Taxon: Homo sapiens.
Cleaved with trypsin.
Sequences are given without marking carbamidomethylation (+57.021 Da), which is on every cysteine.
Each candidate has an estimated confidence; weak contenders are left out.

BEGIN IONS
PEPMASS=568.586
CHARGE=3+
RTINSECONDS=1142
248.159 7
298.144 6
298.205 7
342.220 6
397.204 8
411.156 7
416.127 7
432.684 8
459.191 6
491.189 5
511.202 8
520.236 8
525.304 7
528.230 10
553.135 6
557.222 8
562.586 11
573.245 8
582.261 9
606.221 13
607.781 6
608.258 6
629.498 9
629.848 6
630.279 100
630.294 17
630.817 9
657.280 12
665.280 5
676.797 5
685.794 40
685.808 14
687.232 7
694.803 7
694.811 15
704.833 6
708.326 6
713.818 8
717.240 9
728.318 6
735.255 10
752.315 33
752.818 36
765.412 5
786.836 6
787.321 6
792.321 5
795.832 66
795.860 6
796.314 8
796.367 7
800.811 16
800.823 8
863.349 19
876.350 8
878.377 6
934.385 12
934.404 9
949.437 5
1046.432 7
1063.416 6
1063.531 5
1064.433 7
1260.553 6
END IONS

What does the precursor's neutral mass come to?
It is 1702.736 Da, since (m/z − 1.00728) × 3 gives that value.

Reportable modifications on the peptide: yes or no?
Yes, it is modified: phosphorylation on Y12.

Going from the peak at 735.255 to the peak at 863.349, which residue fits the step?
Subtraction gives 128.094, which matches the residue mass of lysine (K) (128.095).

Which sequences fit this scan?
LSDEPVEAKEDY[+79.9663]TK (high, 99%)

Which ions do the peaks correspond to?
y2 (248.159), b3-H2O (298.144), internal-PVEA (397.204), y7-NH3^2+ (459.191), y3 (491.189), internal-PVEAK (525.304), prec-H2O^3+ (562.586), y9-NH3^2+ (573.245), y4 (606.221), y10^2+ (630.279), y11-H2O^2+ (685.794), y11^2+ (694.803), y5-H2O (717.240), y5 (735.255), y12^2+ (752.315), y12^2+ isotope (752.818), y13-H2O^2+ (786.836), y13-NH3^2+ (787.321), y13^2+ (795.832), y6 (863.349), y7 (934.385), y8 (1063.416)

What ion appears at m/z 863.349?
The ion observed at m/z 863.349 is y6. It represents the last 6 residues (KEDYTK), charge 1+.